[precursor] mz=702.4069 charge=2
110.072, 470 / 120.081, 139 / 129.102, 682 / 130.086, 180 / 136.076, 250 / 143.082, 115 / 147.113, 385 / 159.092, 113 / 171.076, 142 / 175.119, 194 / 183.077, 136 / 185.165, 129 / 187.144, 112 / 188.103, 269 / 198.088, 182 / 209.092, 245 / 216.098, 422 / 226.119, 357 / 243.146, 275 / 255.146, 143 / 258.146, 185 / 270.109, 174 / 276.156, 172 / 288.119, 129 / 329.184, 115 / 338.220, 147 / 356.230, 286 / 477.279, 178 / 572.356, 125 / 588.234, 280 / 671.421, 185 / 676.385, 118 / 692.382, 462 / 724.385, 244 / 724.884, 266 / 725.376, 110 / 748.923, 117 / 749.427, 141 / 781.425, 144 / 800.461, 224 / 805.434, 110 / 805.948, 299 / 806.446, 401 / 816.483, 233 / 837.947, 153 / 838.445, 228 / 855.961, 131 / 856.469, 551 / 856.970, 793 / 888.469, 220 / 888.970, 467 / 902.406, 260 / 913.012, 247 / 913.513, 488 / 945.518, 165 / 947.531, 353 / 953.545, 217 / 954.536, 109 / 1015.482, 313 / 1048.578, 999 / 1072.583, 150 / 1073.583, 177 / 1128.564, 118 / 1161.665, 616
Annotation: 175.119 is y1 +R; 572.356 is y5; 671.421 is y6 +V; 800.461 is y7 +E; 947.531 is y8 +F; 1048.578 is y9 +T; 1161.665 is y10 +L; 243.146 is b2 +NK; 356.230 is b3 +L; 226.119 is b2-NH3; 338.220 is b3-H2O; 913.513 is b8-H2O; 120.081 is Imm-F
Sequences that fit: {"NKLTFEVVNLAR": 0.99}
Monoisotopic mass: 1402.7932 Da
Explained intensity: 27%
Protein: Inositol 1,4,5-trisphosphate-gated calcium channel ITPR1 (ITPR1, Q14643)
Location: 861-872
Organism: Homo sapiens

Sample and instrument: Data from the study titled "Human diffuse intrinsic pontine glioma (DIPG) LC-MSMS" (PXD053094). Sample organism: Homo sapiens. Sample details: material: anti-Flag immunoprecipitate from whole-cell lysate; extract: Flag affinity pull-down, SDS-PAGE gel bands. The protease used was trypsin. Acquisition: HCD on Q Exactive HF.